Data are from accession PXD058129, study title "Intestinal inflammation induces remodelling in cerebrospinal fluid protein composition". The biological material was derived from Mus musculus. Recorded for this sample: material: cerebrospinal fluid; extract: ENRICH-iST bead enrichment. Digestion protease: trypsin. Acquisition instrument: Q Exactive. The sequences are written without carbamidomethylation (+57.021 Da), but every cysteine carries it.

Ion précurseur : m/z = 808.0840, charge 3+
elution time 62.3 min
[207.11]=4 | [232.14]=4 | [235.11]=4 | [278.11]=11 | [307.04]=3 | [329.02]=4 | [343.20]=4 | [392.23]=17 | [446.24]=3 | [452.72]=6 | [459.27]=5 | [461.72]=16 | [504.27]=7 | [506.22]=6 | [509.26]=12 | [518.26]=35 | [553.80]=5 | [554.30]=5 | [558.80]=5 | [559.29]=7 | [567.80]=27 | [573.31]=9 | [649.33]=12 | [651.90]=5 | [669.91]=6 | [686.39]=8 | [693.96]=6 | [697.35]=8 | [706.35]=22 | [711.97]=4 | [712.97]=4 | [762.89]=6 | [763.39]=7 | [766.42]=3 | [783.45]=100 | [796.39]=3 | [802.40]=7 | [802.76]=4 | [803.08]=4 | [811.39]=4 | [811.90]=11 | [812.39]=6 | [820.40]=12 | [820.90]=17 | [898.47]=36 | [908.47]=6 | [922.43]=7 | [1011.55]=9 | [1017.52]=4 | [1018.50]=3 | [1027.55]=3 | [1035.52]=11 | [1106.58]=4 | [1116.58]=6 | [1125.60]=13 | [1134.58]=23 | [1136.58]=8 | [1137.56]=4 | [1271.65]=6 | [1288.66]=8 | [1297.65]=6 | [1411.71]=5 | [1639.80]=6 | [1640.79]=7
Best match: EGAIHREELVYNLDPLNNLGR (prob. 99%)
Mods: none; Bonds covered: 11 of 20; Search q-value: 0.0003; Species: Mus musculus; Precursor neutral mass: 2421.230 Da
Fragment assignments: y2 = 232.14; internal YN = 278.11; y7++ = 392.23; b8-H2O++ = 452.72; y4 = 459.27; b8++ = 461.72; internal YNLD = 506.22; b9-H2O++ = 509.26; b9++ = 518.26; y10-H2O++ = 554.30; b10-H2O++ = 558.80; b10-NH3++ = 559.29; b10++ = 567.80; y5 = 573.31; b11++ = 649.33; y6 = 686.39; b12-H2O++ = 697.35; b12++ = 706.35; b13++ = 762.89; b13++ M+1 = 763.39; y7-NH3 = 766.42; y7 = 783.45; p-NH3+++ = 802.40; b14-H2O++ = 811.39; b14-NH3++ = 811.90; b14++ = 820.40; b14++ M+1 = 820.90; y8 = 898.47; b8 = 922.43; y9 = 1011.55; b9-H2O = 1017.52; b9-NH3 = 1018.50; b9 = 1035.52; b10-H2O = 1116.58; y10 = 1125.60; b10 = 1134.58; y11-NH3 = 1271.65; y11 = 1288.66; b11 = 1297.65; b12 = 1411.71; b14 = 1639.80; b14 M+1 = 1640.79